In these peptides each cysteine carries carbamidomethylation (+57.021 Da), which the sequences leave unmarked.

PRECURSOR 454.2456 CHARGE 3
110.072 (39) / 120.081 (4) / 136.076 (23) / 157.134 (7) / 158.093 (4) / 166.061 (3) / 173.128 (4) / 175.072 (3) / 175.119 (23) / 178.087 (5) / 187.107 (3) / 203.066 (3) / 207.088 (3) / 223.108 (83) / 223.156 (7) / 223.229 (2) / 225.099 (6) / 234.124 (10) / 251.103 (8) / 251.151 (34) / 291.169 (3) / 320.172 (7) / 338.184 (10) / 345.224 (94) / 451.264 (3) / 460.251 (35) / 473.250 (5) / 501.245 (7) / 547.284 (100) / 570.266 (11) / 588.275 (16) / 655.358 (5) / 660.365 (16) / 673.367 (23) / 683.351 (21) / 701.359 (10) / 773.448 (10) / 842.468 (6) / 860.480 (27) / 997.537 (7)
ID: SYLHSLLSDGLR
Estimated confidence: 0.99
Molecular formula: C60H97N17O19 | Calculated mass: 1359.7147 Da | Precursor mass error: +0.2 ppm | Share of listed intensity explained: 93% | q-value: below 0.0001 | Protein: Putative Ferritin superfamily protein (NVIE_011780, A0A060HPF4) | Species: Nitrososphaera viennensis
What each peak is: Imm-H (110.072), Imm-Y (136.076), y1-NH3 (158.093), int. SD-CO (175.072), y1 (175.119), int. SD (203.066), int. HS-H2O (207.088), a2 (223.108), int. LH-CO (223.156), int. HS (225.099), b2 (251.103), int. LH (251.151), int. LHS-H2O (320.172), int. LHS (338.184), y3 (345.224), int. LHSL (451.264), y4 (460.251), a4 (473.250), b4 (501.245), y5 (547.284), b5-H2O (570.266), b5 (588.275), y6 (660.365), a6 (673.367), b6-H2O (683.351), b6 (701.359), y7 (773.448), y8-H2O (842.468), y8 (860.480), y9 (997.537)

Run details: The material is from Nitrososphaera viennensis EN76. The enzyme used for digestion was trypsin. Data were collected on Q Exactive Plus. The peak lists were processed by MaxQuant, which moves fragments of known charge to their 1+ m/z.